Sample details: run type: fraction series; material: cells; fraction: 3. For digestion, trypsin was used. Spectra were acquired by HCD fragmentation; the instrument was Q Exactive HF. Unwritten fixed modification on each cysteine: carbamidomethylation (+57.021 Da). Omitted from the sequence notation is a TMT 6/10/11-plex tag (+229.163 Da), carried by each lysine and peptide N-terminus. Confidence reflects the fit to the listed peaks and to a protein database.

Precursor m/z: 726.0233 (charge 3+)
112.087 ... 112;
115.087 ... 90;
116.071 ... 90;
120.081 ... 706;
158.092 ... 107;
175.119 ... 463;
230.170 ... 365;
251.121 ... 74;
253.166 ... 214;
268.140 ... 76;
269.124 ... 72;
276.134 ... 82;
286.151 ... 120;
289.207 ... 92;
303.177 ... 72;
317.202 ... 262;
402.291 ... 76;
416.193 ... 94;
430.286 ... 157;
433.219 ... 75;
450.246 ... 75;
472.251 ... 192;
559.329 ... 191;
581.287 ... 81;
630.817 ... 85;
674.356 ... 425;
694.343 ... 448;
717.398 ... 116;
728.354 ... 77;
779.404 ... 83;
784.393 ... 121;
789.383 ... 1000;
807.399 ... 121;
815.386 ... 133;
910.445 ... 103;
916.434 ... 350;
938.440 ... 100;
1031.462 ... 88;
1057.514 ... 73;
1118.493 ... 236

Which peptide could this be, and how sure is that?
SLEDDIRSDTSFMFQR, 99%

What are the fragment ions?
m/z 175.119: y1
m/z 303.177: y2
m/z 450.246: y3
m/z 581.287: y4
m/z 728.354: y5
m/z 815.386: y6
m/z 916.434: y7
m/z 1031.462: y8
m/z 1118.493: y9
m/z 694.343: y11^2
m/z 317.202: b1
m/z 430.286: b2
m/z 559.329: b3
m/z 674.356: b4
m/z 789.383: b5
m/z 630.817: b9^2
m/z 158.092: y1-NH3
m/z 286.151: y2-NH3
m/z 433.219: y3-NH3
m/z 289.207: a1
m/z 402.291: a2
m/z 276.134: internal-FQ
m/z 472.251: internal-DIRS
m/z 112.087: imm R-NH3
m/z 120.081: imm F
m/z 230.170: whole tag

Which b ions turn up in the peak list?
b1, b2, b3, b4, b5 and b9.

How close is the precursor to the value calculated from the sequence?
Calc. m/z 726.0229, error +0.5 ppm.

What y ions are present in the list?
y1, y2, y3, y4, y5, y6, y7, y8, y9 and y11.